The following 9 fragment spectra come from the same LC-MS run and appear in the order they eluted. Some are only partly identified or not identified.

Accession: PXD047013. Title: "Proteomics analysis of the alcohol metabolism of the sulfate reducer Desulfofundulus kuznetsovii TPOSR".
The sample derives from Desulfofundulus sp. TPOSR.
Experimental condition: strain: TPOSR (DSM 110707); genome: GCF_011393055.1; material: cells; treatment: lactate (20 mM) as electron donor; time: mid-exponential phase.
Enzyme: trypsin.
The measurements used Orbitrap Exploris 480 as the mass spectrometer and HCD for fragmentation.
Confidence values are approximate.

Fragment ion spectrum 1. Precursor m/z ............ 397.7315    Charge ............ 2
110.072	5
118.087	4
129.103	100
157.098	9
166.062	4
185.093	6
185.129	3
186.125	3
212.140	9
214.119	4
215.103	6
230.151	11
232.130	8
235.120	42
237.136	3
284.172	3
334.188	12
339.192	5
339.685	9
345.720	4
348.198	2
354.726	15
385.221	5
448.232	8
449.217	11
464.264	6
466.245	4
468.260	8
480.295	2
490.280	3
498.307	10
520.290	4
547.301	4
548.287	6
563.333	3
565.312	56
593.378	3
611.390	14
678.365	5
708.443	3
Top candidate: TKGYAVR
Confidence: 40%
Close rivals: n/a
Annotated peaks: 212.14: b2-H2O, 230.15: b2, 490.28: y4-H2O, 548.29: y5-NH3, 565.31: y5

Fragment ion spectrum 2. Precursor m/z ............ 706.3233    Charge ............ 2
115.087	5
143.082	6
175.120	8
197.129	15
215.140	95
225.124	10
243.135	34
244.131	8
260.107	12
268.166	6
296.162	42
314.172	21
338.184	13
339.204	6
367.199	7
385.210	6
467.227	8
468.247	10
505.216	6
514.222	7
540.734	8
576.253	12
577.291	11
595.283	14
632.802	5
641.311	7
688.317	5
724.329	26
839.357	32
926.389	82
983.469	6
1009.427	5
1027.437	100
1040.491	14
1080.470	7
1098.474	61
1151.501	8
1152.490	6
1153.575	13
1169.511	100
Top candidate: EIAATSDEQEYR
Confidence: 99%
Close rivals: n/a
PTMs: none
Calculated monoisotopic mass: 1410.6263 Da
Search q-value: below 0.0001
Annotated peaks: 115.09: internal AA-CO, 143.08: internal AA, 175.12: y1, 215.14: a2, 225.12: b2-H2O, 243.14: b2, 244.13: internal AAT, 296.16: b3-H2O, 314.17: b3, 338.18: y2, 367.20: b4-H2O, 385.21: b4, 467.23: y3, 468.25: b5-H2O, 505.22: y8-H2O^2, 514.22: y8^2, 540.73: y9-H2O^2, 576.25: y10-H2O^2, 595.28: y4, 632.80: y11-H2O^2, 688.32: b7, 724.33: y5, 839.36: y6, 926.39: y7, 1009.43: y8-H2O, 1027.44: y8, 1080.47: y9-H2O, 1098.47: y9, 1151.50: y10-H2O, 1152.49: y10-NH3, 1169.51: y10

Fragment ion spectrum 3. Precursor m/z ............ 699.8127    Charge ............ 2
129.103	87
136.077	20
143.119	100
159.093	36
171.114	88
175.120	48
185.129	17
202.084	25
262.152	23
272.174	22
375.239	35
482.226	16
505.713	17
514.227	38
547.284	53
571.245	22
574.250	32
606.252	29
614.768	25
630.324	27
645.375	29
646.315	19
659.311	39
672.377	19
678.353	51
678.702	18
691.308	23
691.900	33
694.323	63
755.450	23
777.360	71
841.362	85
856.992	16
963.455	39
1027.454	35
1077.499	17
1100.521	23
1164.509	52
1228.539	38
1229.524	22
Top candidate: AVSNWM(+15.99)M(+15.99)GDLSR
Confidence: 99%
Close rivals: n/a
PTMs: oxidation on M6 and oxidation on M7
Calculated monoisotopic mass: 1397.6068 Da
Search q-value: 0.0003
Annotated peaks: 143.12: a2, 159.09: imm(W), 171.11: b2, 175.12: y1, 202.08: internal SN, 262.15: y2, 375.24: y3, 482.23: y8-CH4SO^2, 505.71: y8-NH3^2, 514.23: y8^2, 547.28: y5, 571.25: y9^2, 606.25: y10-NH3^2, 614.77: y10^2, 630.32: y6-CH4SO, 691.31: parent-NH3^2, 694.32: y6, 777.36: y7-CH4SO, 841.36: y7, 1027.45: y8

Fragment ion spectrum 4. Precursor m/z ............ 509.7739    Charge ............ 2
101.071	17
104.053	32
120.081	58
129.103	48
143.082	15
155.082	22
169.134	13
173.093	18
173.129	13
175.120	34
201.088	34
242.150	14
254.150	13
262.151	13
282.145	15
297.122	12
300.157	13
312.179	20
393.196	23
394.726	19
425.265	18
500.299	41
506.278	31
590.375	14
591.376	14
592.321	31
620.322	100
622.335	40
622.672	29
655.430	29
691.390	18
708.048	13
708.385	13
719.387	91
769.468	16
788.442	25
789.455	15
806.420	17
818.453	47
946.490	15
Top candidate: EAVVNLMSR
Confidence: 99%
Close rivals: n/a
PTMs: none
Calculated monoisotopic mass: 1017.5277 Da
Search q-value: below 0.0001
Annotated peaks: 104.05: imm(M), 173.09: a2, 175.12: y1, 201.09: b2, 262.15: y2, 282.15: b3-H2O, 300.16: b3, 393.20: y3, 506.28: y4, 620.32: y5, 719.39: y6, 818.45: y7

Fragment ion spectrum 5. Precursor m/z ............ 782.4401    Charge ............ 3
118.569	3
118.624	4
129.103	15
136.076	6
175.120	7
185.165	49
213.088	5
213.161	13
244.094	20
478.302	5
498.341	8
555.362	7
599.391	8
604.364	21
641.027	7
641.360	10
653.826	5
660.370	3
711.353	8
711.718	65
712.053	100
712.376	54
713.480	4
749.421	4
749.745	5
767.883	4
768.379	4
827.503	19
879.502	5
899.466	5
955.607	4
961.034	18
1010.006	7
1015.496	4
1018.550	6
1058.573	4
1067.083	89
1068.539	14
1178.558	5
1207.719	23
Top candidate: VIPDYPREGISYKDITPLLR
Confidence: 90%
Close rivals: n/a
PTMs: none
Calculated monoisotopic mass: 2344.2791 Da
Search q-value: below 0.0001
Annotated peaks: 136.08: imm(Y), 175.12: y1, 185.17: a2, 213.16: b2, 478.30: y8^2, 498.34: y4, 599.39: y5, 711.72: y18^3, 712.05: y18^3 13C, 827.50: y7, 879.50: y15^2, 955.61: y8, 961.03: y16^2, 1018.55: y17^2, 1067.08: y18^2

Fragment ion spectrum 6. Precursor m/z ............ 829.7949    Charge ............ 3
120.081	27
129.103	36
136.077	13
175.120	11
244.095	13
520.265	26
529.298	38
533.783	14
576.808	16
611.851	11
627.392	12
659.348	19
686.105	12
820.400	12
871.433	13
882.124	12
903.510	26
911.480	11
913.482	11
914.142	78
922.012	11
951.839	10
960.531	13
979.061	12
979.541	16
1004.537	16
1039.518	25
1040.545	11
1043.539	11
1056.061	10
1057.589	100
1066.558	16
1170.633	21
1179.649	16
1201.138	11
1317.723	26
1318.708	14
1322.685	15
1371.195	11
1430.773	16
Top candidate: MGRPVFGPAGSIFLPGSTVVQEIK
Confidence: 90%
Close rivals: n/a
PTMs: none
Calculated monoisotopic mass: 2486.3356 Da
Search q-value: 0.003
Annotated peaks: 120.08: imm(F), 129.10: y1-H2O, 520.27: b11-H2O^2, 529.30: y10^2, 576.81: b12-H2O^2, 659.35: b13^2, 903.51: y8, 913.48: b9, 960.53: y9, 1039.52: b11-H2O, 1040.55: y10-NH3, 1057.59: y10, 1317.72: y12, 1430.77: b14

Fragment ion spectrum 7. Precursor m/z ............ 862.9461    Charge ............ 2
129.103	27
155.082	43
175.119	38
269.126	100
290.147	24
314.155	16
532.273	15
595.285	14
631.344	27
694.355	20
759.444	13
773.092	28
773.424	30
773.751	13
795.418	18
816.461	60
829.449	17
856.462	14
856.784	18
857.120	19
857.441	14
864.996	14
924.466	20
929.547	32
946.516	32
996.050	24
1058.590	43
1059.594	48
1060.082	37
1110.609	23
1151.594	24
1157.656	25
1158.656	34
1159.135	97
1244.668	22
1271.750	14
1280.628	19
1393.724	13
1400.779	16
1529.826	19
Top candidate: MTVLENLEMGAYVVR
Confidence: 90%
Close rivals: n/a
PTMs: none
Calculated monoisotopic mass: 1723.8637 Da
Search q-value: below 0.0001
Annotated peaks: 175.12: y1, 314.16: b3-H2O, 795.42: y7, 924.47: y8, 1151.59: y10, 1280.63: y11, 1393.72: y12

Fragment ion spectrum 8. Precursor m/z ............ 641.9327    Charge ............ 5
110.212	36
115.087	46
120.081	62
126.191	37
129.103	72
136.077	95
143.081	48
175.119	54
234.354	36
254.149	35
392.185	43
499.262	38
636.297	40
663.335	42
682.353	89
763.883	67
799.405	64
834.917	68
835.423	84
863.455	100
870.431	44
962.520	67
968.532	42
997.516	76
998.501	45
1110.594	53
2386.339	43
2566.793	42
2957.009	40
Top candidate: AADGGLRDALGILDQAAAYGNMVVTVDHVHR
Confidence: 90%
Close rivals: n/a
PTMs: none
Calculated monoisotopic mass: 3204.6098 Da
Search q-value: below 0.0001
Annotated peaks: 115.09: a2, 136.08: imm(Y), 143.08: b2, 175.12: y1, 499.26: b11^2, 663.34: y5, 682.35: y12^2, 763.88: y13^2, 799.41: y14^2, 834.92: y15^2, 835.42: y15^2 13C, 863.46: y7, 870.43: y16^2, 962.52: y8, 997.52: b11, 998.50: b21-H2O^2, 1110.59: b12

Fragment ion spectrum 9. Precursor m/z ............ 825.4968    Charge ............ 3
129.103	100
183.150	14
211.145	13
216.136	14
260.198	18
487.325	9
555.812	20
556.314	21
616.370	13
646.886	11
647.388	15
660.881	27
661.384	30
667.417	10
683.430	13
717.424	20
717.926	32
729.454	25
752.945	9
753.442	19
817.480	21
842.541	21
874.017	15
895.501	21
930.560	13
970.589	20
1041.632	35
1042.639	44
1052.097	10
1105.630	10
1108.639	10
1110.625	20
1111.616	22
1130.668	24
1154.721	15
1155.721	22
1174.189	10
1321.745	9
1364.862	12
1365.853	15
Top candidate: KSPLAGLKEADPLLAQILENLKL
Confidence: 99%
Close rivals: n/a
PTMs: none
Calculated monoisotopic mass: 2473.4520 Da
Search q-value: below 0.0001
Annotated peaks: 216.14: b2, 260.20: y2, 487.33: y4, 555.81: b11^2, 556.31: b11^2 13C, 616.37: y5, 660.88: b13^2, 661.38: b13^2 13C, 667.42: b7, 717.42: b14^2, 717.93: b14^2 13C, 729.45: y6, 752.95: b15^2, 842.54: y7, 970.59: y8, 1041.63: y9, 1042.64: y9 13C, 1110.63: b11, 1154.72: y10, 1155.72: y10 13C, 1364.86: y12, 1365.85: y12 13C